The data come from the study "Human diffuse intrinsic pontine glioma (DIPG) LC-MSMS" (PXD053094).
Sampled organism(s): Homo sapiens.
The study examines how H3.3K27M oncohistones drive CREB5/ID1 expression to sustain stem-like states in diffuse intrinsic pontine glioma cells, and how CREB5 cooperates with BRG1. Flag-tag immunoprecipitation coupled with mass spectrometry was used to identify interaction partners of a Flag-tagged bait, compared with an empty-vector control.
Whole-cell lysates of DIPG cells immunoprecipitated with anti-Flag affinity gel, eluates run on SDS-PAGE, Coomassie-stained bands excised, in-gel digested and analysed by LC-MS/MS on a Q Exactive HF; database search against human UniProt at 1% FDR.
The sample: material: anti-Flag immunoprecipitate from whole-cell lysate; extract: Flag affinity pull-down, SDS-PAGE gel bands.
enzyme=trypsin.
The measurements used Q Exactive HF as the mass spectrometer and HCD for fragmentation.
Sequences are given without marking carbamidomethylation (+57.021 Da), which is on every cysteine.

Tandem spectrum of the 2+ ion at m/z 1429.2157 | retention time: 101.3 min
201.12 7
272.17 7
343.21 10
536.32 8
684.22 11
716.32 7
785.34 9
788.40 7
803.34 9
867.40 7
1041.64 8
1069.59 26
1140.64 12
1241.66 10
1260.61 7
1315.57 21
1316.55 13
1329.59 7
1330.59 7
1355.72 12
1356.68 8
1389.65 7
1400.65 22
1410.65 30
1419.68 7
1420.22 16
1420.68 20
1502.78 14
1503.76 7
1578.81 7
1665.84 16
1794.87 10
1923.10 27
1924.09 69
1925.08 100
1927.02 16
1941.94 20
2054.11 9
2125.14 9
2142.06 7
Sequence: LPDFQDSIFEYFNTAPLAHDLTFR, 0.90
Precursor mass error: +14.3 ppm; Explained intensity: 26%; Backbone bonds with an ion: 10 of 23; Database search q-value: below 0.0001; From protein: Serine/threonine-protein kinase MRCK beta (CDC42BPB, Q9Y5S2); Residues: 944-967; Species: Homo sapiens; Neutral mass: 2856.417 Da
Peak annotations: 536.32 y4, 716.32 b6, 785.34 b7-18, 788.40 y6, 1069.59 y9, 1241.66 y11, 1355.72 y12, 1420.68 precursor-17^2, 1502.78 y13, 1665.84 y14, 1794.87 y15, 1941.94 y16, 2142.06 y18